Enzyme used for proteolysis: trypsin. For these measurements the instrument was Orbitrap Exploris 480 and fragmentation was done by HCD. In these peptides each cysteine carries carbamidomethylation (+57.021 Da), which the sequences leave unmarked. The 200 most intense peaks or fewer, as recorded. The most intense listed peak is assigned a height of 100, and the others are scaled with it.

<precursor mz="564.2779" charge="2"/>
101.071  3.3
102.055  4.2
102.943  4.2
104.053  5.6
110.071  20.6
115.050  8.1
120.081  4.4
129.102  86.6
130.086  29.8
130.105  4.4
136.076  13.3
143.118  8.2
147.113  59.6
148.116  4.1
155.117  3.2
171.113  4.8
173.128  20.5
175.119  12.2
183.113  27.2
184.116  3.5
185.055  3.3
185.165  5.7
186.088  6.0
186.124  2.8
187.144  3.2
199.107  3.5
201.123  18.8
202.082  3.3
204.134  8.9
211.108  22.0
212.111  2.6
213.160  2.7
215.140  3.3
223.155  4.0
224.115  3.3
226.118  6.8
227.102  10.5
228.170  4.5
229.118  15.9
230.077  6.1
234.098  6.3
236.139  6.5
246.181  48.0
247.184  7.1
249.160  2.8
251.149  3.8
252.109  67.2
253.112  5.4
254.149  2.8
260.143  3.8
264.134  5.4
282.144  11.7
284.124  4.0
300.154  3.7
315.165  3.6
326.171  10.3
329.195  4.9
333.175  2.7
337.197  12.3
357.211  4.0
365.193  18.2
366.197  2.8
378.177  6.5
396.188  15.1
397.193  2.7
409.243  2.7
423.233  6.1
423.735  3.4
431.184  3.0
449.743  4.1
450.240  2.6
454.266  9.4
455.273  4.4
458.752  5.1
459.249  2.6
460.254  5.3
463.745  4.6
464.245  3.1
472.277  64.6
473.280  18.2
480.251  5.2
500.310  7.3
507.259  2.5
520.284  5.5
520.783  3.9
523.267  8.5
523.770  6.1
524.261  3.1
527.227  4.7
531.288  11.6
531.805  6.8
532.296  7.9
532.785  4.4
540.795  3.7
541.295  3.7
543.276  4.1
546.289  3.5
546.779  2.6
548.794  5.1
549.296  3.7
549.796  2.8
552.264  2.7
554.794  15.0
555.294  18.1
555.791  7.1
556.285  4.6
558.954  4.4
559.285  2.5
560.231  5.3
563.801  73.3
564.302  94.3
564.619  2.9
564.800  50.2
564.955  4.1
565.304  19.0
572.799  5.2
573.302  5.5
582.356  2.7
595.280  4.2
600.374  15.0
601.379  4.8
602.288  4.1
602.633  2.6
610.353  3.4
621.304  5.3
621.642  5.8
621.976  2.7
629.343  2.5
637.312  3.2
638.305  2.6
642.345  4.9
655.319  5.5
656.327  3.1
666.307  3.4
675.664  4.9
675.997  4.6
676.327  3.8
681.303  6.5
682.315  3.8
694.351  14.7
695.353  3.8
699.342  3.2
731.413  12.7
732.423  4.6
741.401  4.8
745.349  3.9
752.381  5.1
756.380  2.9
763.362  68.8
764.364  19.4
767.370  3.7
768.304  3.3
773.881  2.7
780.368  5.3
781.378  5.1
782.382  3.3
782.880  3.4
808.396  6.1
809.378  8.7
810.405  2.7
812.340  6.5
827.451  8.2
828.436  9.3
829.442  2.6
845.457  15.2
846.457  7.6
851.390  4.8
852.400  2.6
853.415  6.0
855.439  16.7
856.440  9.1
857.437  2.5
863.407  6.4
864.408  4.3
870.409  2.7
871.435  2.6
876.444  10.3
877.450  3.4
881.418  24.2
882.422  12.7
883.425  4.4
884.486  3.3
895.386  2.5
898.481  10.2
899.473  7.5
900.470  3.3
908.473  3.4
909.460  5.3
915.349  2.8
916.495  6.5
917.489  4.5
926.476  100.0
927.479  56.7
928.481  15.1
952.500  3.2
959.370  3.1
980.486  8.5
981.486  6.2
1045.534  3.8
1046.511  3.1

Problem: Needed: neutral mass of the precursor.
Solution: From (m/z − 1.00728) × 2 we get 1126.541 Da.

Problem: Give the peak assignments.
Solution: 129.102 (y1-H2O), 763.362 (y7), 252.109 (b3), 147.113 (y1), 130.086 (y1-NH3), 110.071 (imm(H)), 764.364 (y7 isotope), 365.193 (b4), 337.197 (a4), 876.444 (y8), 204.134 (y2), 115.050 (b2), 234.098 (b3-H2O), 253.112 (b3 isotope), 560.231 (int(PADFE)), 120.081 (imm(F)), 130.105 (y1-H2O isotope), 102.055 (imm(E)), 148.116 (y1 isotope), 284.124 (int(PAD)), 745.349 (y7-H2O), 315.165 (y3-H2O), 666.307 (y6), 877.450 (y8 isotope), 224.115 (a3), 366.197 (b4 isotope), 333.175 (y3), 507.259 (y9++)

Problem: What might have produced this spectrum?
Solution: GGHIPADFEGK - 0.99
Apparently also in the isolation window: KGEDIVNKNYAAVDR (3+, m/z 564.63): 175.119 (y1), 186.124 (b2), 460.254 (y4), 531.288 (y5), 543.276 (b5), 642.345 (b6), 694.351 (y6), 808.396 (y7), 884.486 (b8)